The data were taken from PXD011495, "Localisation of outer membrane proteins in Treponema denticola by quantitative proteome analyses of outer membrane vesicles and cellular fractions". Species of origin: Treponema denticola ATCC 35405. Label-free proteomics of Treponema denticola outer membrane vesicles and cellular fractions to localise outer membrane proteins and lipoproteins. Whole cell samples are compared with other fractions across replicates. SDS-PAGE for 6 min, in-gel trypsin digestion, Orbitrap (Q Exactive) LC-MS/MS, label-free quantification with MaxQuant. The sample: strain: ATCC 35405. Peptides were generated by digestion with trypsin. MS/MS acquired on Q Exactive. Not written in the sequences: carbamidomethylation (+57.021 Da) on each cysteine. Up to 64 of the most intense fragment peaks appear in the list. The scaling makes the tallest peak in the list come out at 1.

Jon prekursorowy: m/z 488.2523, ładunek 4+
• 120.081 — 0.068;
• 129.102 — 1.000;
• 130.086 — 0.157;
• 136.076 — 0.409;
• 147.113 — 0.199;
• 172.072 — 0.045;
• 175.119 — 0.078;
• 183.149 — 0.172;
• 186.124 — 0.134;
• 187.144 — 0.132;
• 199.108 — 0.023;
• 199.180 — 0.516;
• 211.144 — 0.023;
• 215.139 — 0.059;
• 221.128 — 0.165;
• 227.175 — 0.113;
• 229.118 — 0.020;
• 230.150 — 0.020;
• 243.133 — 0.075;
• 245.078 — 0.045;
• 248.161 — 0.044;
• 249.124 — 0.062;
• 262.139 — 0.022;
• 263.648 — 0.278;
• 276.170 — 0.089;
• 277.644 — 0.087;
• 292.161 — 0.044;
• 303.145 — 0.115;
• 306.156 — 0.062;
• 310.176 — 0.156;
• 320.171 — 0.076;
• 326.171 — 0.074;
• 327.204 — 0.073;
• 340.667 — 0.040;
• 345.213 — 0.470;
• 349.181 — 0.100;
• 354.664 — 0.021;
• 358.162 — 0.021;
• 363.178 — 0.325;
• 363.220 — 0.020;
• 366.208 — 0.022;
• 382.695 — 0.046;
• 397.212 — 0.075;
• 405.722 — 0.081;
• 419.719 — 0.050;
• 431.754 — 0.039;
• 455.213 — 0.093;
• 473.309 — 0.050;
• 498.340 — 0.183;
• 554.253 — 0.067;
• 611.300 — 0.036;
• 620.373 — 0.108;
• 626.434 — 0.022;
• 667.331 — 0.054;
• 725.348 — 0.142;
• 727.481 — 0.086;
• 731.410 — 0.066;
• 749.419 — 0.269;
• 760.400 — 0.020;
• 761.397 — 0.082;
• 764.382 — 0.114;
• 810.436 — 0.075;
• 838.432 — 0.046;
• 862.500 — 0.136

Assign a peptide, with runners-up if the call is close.
YRPHGNIYGKPIDEYK
Conf.: almost certain, 99%
Runners-up: none

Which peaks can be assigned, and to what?
129.10 y1-18, 136.08 Imm-Y, 363.18 b6^2+, 147.11 y1, 130.09 y1-17, 310.18 y2, 725.35 b6, 303.15 b2-17, 764.38 y6, 455.21 int. PIDE, 277.64 b4^2+, 320.17 b2, 810.44 a7, 326.17 int. PID, 306.16 b5^2+, 667.33 y5, 419.72 b7^2+, 838.43 b7, 382.70 y6^2+, 611.30 b5, 358.16 int. IDE, 354.66 b6-17^2+